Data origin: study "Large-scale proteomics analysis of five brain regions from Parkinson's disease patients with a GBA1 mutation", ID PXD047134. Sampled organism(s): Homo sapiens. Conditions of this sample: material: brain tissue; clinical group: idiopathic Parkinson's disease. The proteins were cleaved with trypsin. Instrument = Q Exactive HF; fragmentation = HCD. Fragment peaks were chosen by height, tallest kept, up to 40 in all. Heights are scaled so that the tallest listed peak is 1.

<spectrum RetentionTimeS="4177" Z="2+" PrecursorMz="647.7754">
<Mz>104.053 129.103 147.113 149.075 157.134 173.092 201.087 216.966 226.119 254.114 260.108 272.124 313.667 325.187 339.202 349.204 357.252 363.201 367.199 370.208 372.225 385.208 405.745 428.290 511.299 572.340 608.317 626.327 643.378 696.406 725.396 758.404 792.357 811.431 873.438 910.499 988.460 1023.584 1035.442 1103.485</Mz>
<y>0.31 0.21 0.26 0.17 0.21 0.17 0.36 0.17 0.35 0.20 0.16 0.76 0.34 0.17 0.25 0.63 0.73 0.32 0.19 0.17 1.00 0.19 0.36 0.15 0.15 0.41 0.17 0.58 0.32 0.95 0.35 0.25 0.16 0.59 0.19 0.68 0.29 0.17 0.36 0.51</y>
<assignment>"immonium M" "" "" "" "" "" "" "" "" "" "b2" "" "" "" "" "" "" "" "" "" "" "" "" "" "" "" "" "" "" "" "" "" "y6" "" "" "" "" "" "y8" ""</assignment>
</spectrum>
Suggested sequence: MQNELEDMER
Certainty: possible
Other possibilities: none close
Measured neutral mass: 1293.536 Da
Probably mixed in: EAAIVDPVQPQK, charge 2, m/z 647.86; its peaks: 147.113 y1, 201.087 b2, 272.124 b3, 372.225 y3, 385.208 b4, 696.406 y6, 811.431 y7, 910.499 y8, 1023.584 y9